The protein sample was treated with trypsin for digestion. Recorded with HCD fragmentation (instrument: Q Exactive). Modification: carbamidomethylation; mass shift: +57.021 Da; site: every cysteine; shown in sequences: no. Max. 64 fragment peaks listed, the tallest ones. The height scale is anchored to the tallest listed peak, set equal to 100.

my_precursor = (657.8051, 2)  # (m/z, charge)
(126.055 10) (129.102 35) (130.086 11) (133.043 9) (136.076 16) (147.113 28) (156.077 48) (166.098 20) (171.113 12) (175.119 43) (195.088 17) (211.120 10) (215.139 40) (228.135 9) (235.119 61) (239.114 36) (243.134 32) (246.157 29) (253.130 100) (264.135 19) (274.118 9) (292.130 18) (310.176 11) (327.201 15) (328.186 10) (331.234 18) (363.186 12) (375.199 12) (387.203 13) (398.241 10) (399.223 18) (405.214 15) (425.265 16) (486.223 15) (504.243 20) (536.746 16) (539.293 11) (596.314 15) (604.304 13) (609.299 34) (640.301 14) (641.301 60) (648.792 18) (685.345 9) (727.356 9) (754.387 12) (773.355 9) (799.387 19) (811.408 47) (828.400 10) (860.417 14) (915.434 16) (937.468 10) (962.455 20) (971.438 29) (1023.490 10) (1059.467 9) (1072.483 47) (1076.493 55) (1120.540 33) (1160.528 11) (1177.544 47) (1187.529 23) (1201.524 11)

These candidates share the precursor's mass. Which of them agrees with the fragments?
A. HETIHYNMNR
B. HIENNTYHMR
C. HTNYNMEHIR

C, HTNYNMEHIR. For the b and y ions, the match counts are 2 for A, 2 for B and 8 for C.

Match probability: 0.99
Fragment ions:
- 175.119: y1
- 425.265: y3
- 685.345: y5
- 799.387: y6
- 962.455: y7
- 1076.493: y8
- 1177.544: y9
- 239.114: b2
- 1059.467: y8-NH3
- 1160.528: y9-NH3
- 211.120: a2
- 648.792: p-H2O(2+)
- 136.076: Imm-Y